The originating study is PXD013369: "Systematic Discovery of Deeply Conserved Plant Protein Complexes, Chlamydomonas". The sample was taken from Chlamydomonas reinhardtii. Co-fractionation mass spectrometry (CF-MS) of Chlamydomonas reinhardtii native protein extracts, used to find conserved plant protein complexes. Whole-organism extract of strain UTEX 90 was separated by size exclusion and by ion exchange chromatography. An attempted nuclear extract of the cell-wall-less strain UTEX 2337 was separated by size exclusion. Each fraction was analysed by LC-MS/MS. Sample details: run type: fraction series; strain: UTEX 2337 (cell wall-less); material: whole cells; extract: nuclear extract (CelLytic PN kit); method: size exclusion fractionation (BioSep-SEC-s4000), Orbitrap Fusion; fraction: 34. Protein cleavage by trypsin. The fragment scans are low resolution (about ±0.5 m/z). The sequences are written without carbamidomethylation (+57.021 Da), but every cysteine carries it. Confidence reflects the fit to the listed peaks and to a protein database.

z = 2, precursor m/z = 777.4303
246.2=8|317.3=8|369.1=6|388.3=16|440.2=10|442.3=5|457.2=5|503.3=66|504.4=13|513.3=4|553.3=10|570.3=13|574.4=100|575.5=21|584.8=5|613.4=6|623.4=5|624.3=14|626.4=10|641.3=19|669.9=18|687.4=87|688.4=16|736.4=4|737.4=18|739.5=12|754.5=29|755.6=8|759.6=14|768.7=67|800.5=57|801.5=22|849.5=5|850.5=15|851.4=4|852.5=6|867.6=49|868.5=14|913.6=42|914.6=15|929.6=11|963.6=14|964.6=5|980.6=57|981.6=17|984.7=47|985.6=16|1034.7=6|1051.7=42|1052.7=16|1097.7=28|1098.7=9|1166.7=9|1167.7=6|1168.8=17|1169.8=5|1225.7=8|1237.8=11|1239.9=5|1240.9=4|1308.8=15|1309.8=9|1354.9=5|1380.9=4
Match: QADAALALLLADAAAR 99%
Molecular formula: C67H116N20O22
Monoisotopic mass: 1552.8573 Da
Mass error: -7.2 ppm
Explained intensity: 92%
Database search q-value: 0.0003
Neutral mass: 1552.846 Da
Order not shown by the fragments: Q1-A2, A15-R16
Peak labels: 574.4 y6, 687.4 y7, 768.7 p-H2O^2, 503.3 y5, 980.6 b10, 800.5 y8, 867.6 b9, 984.7 y10, 913.6 y9, 1051.7 b11, 754.5 b8, 1097.7 y11, 801.5 y8 M+1, 575.5 y6 M+1, 641.3 b7, 737.4 b8-NH3, 1168.8 y12, 981.6 b10 M+1, 388.3 y4, 985.6 y10 M+1, 1052.7 b11 M+1, 688.4 y7 M+1, 1308.8 b14, 850.5 b9-NH3, 914.6 y9 M+1, 624.3 b7-NH3, 868.5 b9 M+1, 963.6 b10-NH3, 570.3 b6, 504.4 y5 M+1, 1237.8 b13, 553.3 b6-NH3, 440.2 b5-NH3, 1166.7 b12, 1309.8 b14 M+1, 1098.7 y11 M+1, 755.6 b8 M+1, 246.2 y2, 317.3 y3, 613.4 a7, 1034.7 b11-NH3, 1167.7 b12 M+1, 369.1 b4-NH3, 849.5 b9-H2O, 584.8 y12^2, 457.2 b5, 1354.9 y14, 623.4 b7-H2O, 1239.9 y13, 1169.8 y12 M+1, 964.6 b10-NH3 M+1, 851.4 b9-NH3 M+1, 1240.9 y13 M+1, 736.4 b8-H2O